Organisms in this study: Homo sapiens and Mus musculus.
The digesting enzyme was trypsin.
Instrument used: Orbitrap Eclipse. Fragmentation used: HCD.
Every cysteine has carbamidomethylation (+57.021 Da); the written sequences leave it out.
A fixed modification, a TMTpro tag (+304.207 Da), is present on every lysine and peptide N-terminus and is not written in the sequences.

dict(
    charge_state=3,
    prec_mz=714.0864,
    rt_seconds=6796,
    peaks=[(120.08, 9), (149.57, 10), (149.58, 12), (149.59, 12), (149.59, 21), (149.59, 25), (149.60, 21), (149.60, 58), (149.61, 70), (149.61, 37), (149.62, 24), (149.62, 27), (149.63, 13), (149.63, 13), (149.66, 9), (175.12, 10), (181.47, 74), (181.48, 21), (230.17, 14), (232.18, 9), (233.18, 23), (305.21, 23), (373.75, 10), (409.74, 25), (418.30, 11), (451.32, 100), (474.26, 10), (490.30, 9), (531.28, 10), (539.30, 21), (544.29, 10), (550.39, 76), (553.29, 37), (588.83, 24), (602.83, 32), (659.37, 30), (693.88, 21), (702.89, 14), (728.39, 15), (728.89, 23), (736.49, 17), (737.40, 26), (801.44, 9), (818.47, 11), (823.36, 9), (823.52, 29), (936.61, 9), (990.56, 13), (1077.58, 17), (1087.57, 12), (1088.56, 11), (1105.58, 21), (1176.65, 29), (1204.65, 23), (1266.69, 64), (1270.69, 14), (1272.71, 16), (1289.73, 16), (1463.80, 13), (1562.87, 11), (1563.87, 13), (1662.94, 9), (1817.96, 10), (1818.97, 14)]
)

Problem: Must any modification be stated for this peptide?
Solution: No modifications to list.

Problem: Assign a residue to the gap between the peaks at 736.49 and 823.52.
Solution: Observed 87.03, residue mass 87.03, matched to serine (S).

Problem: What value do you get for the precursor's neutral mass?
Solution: Neutral mass: 2139.237 Da; formula: (m/z − 1.00728) × 3.

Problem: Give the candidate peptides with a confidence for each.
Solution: IREDEGTVLSSVVK
Confidence in the match: 0.99

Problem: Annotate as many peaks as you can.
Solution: 451.32 is y1 | 550.39 is y2 | 553.29 is b7^2+ | 602.83 is b8^2+ | 659.37 is b9^2+ | 1176.65 is a8 | 823.52 is y5 | 737.40 is b11-H2O^2+ | 409.74 is b4^2+ | 1204.65 is b8 | 305.21 is tag ion | 693.88 is b10-H2O^2+ | 1105.58 is b7 | 736.49 is y4 | 1077.58 is a7 | 702.89 is b10^2+ | 1087.57 is b7-H2O | 818.47 is b4 | 1088.56 is b7-NH3 | 418.30 is b1 | 544.29 is b7-H2O^2+ | 474.26 is b5^2+ | 936.61 is y6 | 801.44 is b4-NH3

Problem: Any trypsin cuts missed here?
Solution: Missed cleavages: 1; C-terminal to R2.

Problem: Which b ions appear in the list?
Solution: b1, b4, b5, b7, b8, b9 and b10.